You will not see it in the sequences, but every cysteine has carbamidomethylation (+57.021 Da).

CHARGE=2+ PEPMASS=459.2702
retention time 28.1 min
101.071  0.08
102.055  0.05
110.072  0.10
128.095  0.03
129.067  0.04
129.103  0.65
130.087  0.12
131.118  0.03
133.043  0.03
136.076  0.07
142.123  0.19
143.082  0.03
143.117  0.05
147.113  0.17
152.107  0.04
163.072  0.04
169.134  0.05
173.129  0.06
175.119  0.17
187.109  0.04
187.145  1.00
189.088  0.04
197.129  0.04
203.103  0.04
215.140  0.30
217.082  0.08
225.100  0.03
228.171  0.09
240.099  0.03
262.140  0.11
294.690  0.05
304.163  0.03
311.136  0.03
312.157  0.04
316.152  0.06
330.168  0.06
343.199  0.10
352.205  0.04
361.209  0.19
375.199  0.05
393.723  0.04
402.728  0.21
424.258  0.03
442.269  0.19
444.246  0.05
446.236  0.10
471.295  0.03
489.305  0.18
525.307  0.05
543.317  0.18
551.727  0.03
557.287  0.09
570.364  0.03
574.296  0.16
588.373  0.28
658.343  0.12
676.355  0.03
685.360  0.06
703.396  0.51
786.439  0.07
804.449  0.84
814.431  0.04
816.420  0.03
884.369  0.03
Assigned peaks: 129.103 y1-H2O | 130.087 y1-NH3 | 147.113 y1 | 187.145 a2 | 189.088 int TD-CO | 197.129 b2-H2O | 215.140 b2 | 217.082 int TD | 228.171 int VK | 262.140 y2 | 294.690 y5++ | 312.157 b3-H2O | 316.152 int TDV | 330.168 b3 | 343.199 y3-H2O | 352.205 y6++ | 361.209 y3 | 393.723 y7-H2O++ | 402.728 y7++ | 442.269 int DVKV | 444.246 int TDVK | 471.295 y4-H2O | 489.305 y4 | 570.364 y5-H2O | 588.373 y5 | 703.396 y6 | 786.439 y7-H2O | 804.449 y7
Candidate: ITDVKVDK [high, 99%]
PTMs: none
Molecular formula: C40H72N10O14
Theoretical neutral mass: 916.5229 Da
Precursor mass error: +3.2 ppm
Share of listed intensity explained: 71%
Cleavages seen: 7 of 7
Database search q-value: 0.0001
Measured neutral mass: 916.526 Da
Residues whose order the peaks leave open: none

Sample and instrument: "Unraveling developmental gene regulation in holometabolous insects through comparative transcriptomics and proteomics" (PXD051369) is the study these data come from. The sample was sourced from Bombyx mori. Sample details: material: whole animal; time: pupa, day 3 post-pupation; stage: pupa. The protease here was trypsin. The spectra come from Orbitrap Exploris 480, and fragmentation was by HCD.